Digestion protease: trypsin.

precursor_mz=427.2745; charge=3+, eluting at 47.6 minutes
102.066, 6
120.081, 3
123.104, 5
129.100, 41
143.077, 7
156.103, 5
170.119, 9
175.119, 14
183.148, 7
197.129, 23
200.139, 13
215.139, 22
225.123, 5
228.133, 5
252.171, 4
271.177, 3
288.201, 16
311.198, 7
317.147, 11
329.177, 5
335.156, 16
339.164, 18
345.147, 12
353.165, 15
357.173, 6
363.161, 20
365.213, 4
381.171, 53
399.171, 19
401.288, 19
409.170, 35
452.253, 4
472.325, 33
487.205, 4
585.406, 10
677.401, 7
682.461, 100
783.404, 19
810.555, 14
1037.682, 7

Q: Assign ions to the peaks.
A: y1 +R at 175.119, y2 +I at 288.201, y3 +L at 401.288, y4 +A at 472.325, y5 +L at 585.406, y6 +P at 682.461, y7 +K at 810.555, y9 +NL at 1037.682, b3 +ELN at 357.173, y2-NH3 at 271.177, b2-H2O at 225.123, b3-H2O at 339.164, b4-H2O at 452.253, b6-H2O at 677.401, a2 at 215.139, a3 at 329.177, internal LN-CO at 200.139, internal LN at 228.133

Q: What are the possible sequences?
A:
- ELNLKPLALIR (prob. 99%)

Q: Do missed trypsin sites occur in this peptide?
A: No missed cleavages.

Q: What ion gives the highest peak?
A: What appears at m/z 682.461 is y6, namely the last 6 residues (PLALIR), charge 1+.

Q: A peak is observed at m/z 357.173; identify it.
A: m/z 357.173: b3, the first 3 residues (ELN), charge 1+.